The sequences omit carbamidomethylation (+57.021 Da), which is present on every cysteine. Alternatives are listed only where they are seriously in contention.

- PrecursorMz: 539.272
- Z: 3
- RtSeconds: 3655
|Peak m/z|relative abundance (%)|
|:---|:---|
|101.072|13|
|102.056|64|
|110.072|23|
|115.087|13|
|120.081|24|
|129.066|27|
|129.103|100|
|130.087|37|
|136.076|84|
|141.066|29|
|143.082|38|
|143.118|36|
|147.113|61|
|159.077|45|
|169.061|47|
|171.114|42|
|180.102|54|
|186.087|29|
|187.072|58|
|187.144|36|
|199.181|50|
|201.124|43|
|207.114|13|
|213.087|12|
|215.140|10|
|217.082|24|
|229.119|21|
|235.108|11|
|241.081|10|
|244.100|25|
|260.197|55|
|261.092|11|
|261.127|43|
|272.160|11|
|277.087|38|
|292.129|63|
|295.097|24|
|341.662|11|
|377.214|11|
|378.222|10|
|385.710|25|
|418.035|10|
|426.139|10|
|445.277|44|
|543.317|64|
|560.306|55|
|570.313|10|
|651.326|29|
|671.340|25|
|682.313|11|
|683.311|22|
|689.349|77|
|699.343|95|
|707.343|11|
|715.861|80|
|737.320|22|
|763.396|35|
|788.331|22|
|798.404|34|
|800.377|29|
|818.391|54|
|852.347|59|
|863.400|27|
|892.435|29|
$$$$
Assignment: GQERVEVEEDGQLK (99%)
Formula: C66H110N20O27
Fragment annotation: {"Imm-Q": 101.072, "Imm-E": 102.056, "y1-H2O": 129.103, "y1-NH3": 130.087, "y1": 147.113, "b2-NH3": 169.061, "b2": 186.087, "y2": 260.197, "b6-NH3++": 341.662, "y4": 445.277, "y5": 560.306, "y6-H2O": 671.340, "b6-NH3": 682.313, "y6": 689.349, "b6": 699.343, "y12-NH3++": 707.343, "y12++": 715.861, "b7": 798.404, "y7-H2O": 800.377, "y7": 818.391}

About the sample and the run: Biological source: Homo sapiens. Experimental condition: material: colorectal tissue, microdissected cells (FFPE); clinical group: adenoma. Fragmentation method: HCD.